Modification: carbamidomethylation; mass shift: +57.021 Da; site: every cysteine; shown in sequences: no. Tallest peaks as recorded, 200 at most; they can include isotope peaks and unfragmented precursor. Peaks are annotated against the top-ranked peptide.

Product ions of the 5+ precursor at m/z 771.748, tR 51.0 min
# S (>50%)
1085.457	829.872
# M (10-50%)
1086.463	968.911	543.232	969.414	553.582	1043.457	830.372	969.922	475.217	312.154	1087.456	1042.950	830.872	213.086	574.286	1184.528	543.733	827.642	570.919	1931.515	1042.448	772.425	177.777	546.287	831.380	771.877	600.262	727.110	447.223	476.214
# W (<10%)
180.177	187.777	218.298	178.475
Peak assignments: 600.26 -> y5; 1085.46 -> y9; 543.23 -> y9++; 1184.53 -> y10 +V; 829.87 -> y14++; 553.58 -> y14+++; 968.91 -> b18++; 1042.45 -> b19++ +F; 213.09 -> PD internal; 312.15 -> PDV internal; 475.22 -> PDVY internal; 574.29 -> PDVYV internal; 543.73 -> y9++ isotope; 830.37 -> y14++ isotope; 830.87 -> y14++ 2nd isotope; 831.38 -> y14++ 3rd isotope; 969.41 -> b18++ isotope; 969.92 -> b18++ 2nd isotope; 1042.95 -> b19++ isotope; 1043.46 -> b19++ 2nd isotope; 1086.46 -> y9 isotope
Call: GGRCEACSGDGTIKIEMNFLPDVYVPCEVCHGAR [60%]; another sequence or form [40%]
Observed mass: 3853.704 Da

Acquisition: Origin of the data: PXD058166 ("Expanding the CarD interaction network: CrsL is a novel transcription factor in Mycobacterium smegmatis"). The sample derives from Mycolicibacterium smegmatis. Sample conditions: material: cells; genotype: ApeB-FLAG; treatment: anhydrotetracycline induction; dose: 10 ng/mL anhydrotetracycline; time: exponential phase (6 h); medium: Middlebrook 7H9 with 0.2% glycerol and 0.05% Tween 80; extract: anti-FLAG immunoprecipitation eluate. The protein sample was treated with trypsin for digestion. The peptide ions were fragmented by HCD; the mass spectrometer was Orbitrap Fusion Lumos.